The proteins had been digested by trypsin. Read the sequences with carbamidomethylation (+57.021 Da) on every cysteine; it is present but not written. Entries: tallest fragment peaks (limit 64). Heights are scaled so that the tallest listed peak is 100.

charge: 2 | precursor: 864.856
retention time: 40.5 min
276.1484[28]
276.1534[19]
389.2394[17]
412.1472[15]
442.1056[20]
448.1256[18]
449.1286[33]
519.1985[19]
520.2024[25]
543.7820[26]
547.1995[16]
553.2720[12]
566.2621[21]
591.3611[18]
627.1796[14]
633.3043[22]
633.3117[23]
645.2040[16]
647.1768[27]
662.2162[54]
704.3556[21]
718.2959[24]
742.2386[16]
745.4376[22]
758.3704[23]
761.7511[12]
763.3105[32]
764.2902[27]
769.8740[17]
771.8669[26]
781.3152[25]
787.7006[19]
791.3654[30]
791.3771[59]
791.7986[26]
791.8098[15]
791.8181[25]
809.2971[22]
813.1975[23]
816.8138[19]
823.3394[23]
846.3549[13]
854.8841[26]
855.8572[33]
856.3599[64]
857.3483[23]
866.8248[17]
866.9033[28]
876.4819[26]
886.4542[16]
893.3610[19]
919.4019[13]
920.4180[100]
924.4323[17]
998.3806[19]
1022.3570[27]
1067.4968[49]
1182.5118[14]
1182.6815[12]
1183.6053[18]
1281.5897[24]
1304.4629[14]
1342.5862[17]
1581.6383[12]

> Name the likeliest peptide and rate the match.
FGY[Phospho]VDFESAEDLEK
Certainty: 0.99

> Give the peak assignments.
276.1534 (y2); 389.2394 (y3); 448.1256 (b3); 519.1985 (a4); 547.1995 (b4); 633.3117 (y5); 662.2162 (b5); 704.3556 (y6); 791.3771 (y7); 809.2971 (b6); 855.8572 (prec-H2O^2+); 856.3599 (prec-H2O^2+ isotope); 920.4180 (y8); 1067.4968 (y9); 1182.5118 (y10); 1281.5897 (y11); 1581.6383 (y13)

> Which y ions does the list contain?
y2, y3, y5, y6, y7, y8, y9, y10, y11 and y13.

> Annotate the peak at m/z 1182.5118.
The signal at m/z 1182.5118 is annotated y10: the last 10 residues (DFESAEDLEK), charge 1+.

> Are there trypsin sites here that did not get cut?
No.

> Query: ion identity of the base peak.
Peak m/z 920.4180 -> y8: the last 8 residues (ESAEDLEK), charge 1+.